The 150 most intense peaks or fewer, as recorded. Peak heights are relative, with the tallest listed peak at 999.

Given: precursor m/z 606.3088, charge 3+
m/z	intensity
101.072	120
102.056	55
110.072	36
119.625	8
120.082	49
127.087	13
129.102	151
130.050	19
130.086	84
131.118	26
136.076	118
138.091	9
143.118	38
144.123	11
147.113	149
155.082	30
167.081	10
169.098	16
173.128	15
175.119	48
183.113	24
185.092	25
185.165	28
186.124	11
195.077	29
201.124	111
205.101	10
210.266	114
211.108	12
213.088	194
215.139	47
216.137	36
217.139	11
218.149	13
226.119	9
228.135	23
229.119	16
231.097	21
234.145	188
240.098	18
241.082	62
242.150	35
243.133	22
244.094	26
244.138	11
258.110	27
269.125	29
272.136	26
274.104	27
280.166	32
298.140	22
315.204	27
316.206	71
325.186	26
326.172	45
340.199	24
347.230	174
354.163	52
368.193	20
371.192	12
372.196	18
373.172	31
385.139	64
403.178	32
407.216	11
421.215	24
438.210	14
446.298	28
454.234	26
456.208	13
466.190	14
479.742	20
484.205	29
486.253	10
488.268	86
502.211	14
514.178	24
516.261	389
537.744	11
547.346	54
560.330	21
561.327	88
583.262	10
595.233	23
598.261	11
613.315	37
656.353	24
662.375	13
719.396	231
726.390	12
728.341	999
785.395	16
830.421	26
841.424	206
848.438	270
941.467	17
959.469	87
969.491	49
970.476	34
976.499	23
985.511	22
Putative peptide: DRMLPDLQEGDTVLSK [secure, 99%]
PTMs: none
Elemental formula: C76H129N21O28S
Error: +0.5 ppm
Intensity explained: 72%
Cleavages seen: 14 of 15
Source protein: DNA topoisomerase 1 (topA, P39814)
Organism: Bacillus subtilis
Matched peaks: {"101.072": "imm Q", "102.056": "imm E", "129.102": "y1-H2O+", "130.086": "y1-NH3+", "147.113": "y1+", "173.128": "int TV-CO", "183.113": "int TV-H2O", "185.092": "int PD-CO", "201.124": "int TV", "213.088": "int PD", "215.139": "y4-NH3++", "216.137": "y2-H2O+", "217.139": "y2-H2O+ M+1", "229.119": "int DL", "234.145": "y2+", "240.098": "int QE-H2O", "242.150": "int LQ", "258.110": "int QE", "272.136": "b2+", "274.104": "int GDT", "326.172": "int LPD", "347.230": "y3+", "371.192": "int LQE", "373.172": "int GDTV", "403.178": "b3+", "421.215": "b7++", "446.298": "y4+", "454.234": "int PDLQ", "479.742": "y9-H2O++", "488.268": "a4+", "516.261": "b4+", "547.346": "y5+", "613.315": "b5+", "662.375": "y6+", "719.396": "y7+", "728.341": "b6+", "830.421": "y8-H2O+", "841.424": "b7+", "848.438": "y8+", "959.469": "y9-NH3+", "969.491": "b8+", "976.499": "y9+"}

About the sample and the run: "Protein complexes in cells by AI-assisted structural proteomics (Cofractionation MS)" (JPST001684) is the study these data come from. Sampled organism(s): Bacillus subtilis subsp. subtilis str. 168. Sample conditions: strain: 168. The digestion used trypsin. Instrument | Q Exactive.